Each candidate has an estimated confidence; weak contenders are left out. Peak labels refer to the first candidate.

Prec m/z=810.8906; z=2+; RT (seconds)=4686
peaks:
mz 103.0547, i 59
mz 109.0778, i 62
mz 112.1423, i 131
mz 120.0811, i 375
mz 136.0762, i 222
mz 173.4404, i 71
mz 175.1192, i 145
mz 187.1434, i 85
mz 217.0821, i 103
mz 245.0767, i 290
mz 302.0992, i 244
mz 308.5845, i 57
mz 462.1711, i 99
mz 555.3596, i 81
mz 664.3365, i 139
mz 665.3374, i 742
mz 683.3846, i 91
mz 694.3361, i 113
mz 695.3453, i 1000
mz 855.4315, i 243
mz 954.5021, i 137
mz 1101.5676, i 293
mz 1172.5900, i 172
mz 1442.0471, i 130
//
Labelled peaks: y1+ +R (175.1192), y5+ (683.3846), y7+ +GD (855.4315), y8+ +V (954.5021), y9+ +F (1101.5676), y10+ +A (1172.5900), b2+ +DE (245.0767), b3+ +G (302.0992), a2+ (217.0821), F immonium (120.0811)
Possible sequences:
1. DEGFAFVGDTLFFR	99%
PTMs: none | Chemical formula: C77H105N17O22 | Calculated monoisotopic mass: 1619.7620 Da | Bonds covered: 8 of 13 | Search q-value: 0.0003 | Neutral mass: 1619.767 Da | Residues the ladder does not order: D1-E2, G8-D9, T10-F13

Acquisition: The protein sample was treated with trypsin for digestion. Spectra were acquired on Q Exactive.